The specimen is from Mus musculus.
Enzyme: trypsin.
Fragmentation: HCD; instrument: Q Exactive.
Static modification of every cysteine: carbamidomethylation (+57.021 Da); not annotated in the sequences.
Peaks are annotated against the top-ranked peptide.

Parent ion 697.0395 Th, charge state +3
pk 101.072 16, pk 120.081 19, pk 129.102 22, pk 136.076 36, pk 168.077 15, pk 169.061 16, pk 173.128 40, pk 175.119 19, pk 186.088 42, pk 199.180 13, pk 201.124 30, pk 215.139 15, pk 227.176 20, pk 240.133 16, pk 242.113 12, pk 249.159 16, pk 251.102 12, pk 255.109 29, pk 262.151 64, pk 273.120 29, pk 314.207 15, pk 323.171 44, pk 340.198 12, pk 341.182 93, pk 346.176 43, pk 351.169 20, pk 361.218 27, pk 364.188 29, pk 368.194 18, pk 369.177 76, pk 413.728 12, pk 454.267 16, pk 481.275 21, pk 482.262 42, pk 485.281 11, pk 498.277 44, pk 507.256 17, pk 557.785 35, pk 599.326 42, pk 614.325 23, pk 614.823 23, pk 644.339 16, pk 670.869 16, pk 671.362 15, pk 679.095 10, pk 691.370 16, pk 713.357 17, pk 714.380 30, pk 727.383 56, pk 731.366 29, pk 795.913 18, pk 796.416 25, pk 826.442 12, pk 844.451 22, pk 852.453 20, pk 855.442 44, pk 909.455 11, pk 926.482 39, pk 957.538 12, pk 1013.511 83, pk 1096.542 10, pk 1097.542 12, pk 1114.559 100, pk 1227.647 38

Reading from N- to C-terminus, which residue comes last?
Arginine, written R.

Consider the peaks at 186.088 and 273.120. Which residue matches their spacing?
Taking the difference yields 87.032, in agreement with serine (S), residue mass 87.032.

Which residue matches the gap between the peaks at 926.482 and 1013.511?
Delta = 87.029; match: serine (S) (residue mass 87.032).

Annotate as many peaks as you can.
y1 +R = 175.12, y2 +S = 262.15, y3 +V = 361.22, y4 +H = 498.28, y5 +T = 599.33, y6 +Q = 727.38, y7 +Q = 855.44, y8 +A = 926.48, y9 +S = 1013.51, y9^2+ = 507.26, y10 +T = 1114.56, y10^2+ = 557.79, y11 +L = 1227.65, y11^2+ = 614.33, y12^2+ +L = 670.87, y13^2+ +S = 714.38, y14^2+ +Y = 795.91, y15^2+ +L = 852.45, b2 +QG = 186.09, b3 +S = 273.12, y8-NH3 = 909.46, y10-H2O = 1096.54, y10-NH3 = 1097.54, b2-H2O = 168.08, b2-NH3 = 169.06, b3-H2O = 255.11, b4-H2O = 368.19, b4-NH3 = 369.18, b5-H2O = 481.28, b5-NH3 = 482.26, b6-H2O = 644.34, b7-H2O = 731.37, b8-H2O = 844.45, b9-H2O = 957.54, a1 = 101.07, p-NH3^3+ = 691.37, int. SI-CO = 173.13, int. IL-CO = 199.18, int. SI = 201.12, int. LT = 215.14, int. IL = 227.18, int. YS = 251.10, int. SIL = 314.21, int. LYS-H2O = 346.18, int. LYS = 364.19, imm(Y) = 136.08, y11^2+ isotope = 614.82, y14^2+ isotope = 796.42

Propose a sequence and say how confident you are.
QGSILYSLLTSAQQTHVSR
Chance of being right: 0.99

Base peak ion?
The signal at m/z 1114.559 is annotated y10: the last 10 residues (TSAQQTHVSR), charge 1+.

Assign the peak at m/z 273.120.
m/z 273.120 is assigned as b3, that is, the first 3 residues (QGS), charge 1+.

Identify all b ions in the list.
b2 and b3.

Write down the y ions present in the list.
y1, y2, y3, y4, y5, y6, y7, y8, y9, y10, y11, y12, y13, y14 and y15.